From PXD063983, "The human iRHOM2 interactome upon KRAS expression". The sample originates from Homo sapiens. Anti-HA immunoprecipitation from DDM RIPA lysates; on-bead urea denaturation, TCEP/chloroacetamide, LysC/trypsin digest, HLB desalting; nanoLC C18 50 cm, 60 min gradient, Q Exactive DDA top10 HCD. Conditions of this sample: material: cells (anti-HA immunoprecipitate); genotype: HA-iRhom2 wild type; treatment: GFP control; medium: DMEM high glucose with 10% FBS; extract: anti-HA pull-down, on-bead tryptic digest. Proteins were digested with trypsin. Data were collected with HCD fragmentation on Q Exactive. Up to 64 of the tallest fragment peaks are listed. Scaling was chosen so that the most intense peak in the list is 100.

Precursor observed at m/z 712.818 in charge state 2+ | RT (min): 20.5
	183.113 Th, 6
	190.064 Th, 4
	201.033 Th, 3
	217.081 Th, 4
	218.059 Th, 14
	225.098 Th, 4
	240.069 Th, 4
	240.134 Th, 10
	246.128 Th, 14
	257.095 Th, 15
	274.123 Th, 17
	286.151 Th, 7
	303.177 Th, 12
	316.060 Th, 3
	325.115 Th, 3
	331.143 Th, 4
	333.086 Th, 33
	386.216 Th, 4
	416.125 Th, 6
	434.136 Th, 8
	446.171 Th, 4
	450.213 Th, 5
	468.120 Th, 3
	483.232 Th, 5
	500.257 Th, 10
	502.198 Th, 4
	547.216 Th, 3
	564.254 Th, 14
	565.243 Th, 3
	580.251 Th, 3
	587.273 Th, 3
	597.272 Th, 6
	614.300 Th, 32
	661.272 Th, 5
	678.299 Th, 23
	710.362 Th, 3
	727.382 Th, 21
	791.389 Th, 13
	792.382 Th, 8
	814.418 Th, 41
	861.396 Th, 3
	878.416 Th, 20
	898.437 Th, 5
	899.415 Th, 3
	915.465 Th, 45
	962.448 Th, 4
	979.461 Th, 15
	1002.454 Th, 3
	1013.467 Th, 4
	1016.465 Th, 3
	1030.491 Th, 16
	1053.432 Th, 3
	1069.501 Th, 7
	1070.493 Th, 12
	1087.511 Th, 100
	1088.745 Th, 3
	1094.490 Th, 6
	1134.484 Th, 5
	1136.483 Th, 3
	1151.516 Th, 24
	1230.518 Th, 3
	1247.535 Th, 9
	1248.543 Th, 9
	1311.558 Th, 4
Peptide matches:
#1 LC(cam)GDTSLNNM(ox)QR, confident
Mods: carbamidomethylation on C2 and oxidation on M10 | Calculated monoisotopic mass: 1423.6184 Da | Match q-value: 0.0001 | From protein: Importin-5 (IPO5, O00410) | Position in protein: 265-276 | Neutral mass: 1423.621 Da | Residues whose order the peaks leave open: Q11-R12
Ions assigned:
| m/z | ion |
|---|---|
| 303.18 | y2 +QR |
| 450.21 | y3 +M(ox) |
| 564.25 | y4 +N |
| 678.30 | y5 +N |
| 791.39 | y6 +L |
| 878.42 | y7 +S |
| 979.46 | y8 +T |
| 1094.49 | y9 +D |
| 1151.52 | y10 +G |
| 1311.56 | y11 +C(cam) |
| 274.12 | b2 +LC(cam) |
| 331.14 | b3 +G |
| 446.17 | b4 +D |
| 547.22 | b5 +T |
| 286.15 | y2-NH3 |
| 386.22 | y3-CH4SO |
| 500.26 | y4-CH4SO |
| 614.30 | y5-CH4SO |
| 661.27 | y5-NH3 |
| 727.38 | y6-CH4SO |
| 814.42 | y7-CH4SO |
| 861.40 | y7-NH3 |
| 915.47 | y8-CH4SO |
| 962.45 | y8-NH3 |
| 1030.49 | y9-CH4SO |
| 1087.51 | y10-CH4SO |
| 1134.48 | y10-NH3 |
| 246.13 | a2 |
| 333.09 | int(C(cam)GD) |
| 434.14 | int(C(cam)GDT) |